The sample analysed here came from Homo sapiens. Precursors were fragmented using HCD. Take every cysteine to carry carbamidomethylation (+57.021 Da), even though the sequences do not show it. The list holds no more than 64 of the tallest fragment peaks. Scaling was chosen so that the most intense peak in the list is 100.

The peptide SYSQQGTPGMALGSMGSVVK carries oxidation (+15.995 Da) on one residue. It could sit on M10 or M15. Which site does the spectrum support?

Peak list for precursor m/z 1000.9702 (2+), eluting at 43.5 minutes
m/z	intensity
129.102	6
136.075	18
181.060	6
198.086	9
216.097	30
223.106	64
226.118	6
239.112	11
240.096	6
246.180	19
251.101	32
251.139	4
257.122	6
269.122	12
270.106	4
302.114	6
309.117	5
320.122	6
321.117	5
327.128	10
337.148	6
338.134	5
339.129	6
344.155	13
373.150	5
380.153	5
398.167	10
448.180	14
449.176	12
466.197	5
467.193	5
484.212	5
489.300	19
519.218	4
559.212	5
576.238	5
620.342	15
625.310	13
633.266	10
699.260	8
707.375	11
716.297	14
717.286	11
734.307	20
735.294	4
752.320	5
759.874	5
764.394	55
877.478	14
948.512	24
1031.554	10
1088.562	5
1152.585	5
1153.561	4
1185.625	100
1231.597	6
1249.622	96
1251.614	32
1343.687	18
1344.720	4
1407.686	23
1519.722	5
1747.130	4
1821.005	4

SYSQQGTPGM[Oxidation]ALGSMGSVVK, with M10 as the site. M10 accounts for y6 at 620.342, y8 at 764.394 and y10 at 948.512, which M15 cannot do.

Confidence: very high
Labelled peaks: {"246.18": "y2", "489.30": "y5", "620.34": "y6", "707.38": "y7", "764.39": "y8", "877.48": "y9", "948.51": "y10", "1152.59": "y12", "1249.62": "y13", "625.31": "y13++", "1407.69": "y15", "251.10": "b2", "338.13": "b3", "466.20": "b4", "752.32": "b7", "129.10": "y1-H2O", "1031.55": "y11-CH4SO", "1185.63": "y13-CH4SO", "1231.60": "y13-H2O", "1343.69": "y15-CH4SO", "759.87": "y16-NH3++", "320.12": "b3-H2O", "448.18": "b4-H2O", "576.24": "b5-H2O", "633.27": "b6-H2O", "734.31": "b7-H2O", "735.29": "b7-NH3", "223.11": "a2", "198.09": "internal SQ-H2O", "216.10": "internal SQ", "257.12": "internal QQ", "302.11": "internal PGM[Oxidation]", "344.16": "internal SQQ", "373.15": "internal PGM[Oxidation]A", "136.08": "imm. Y"}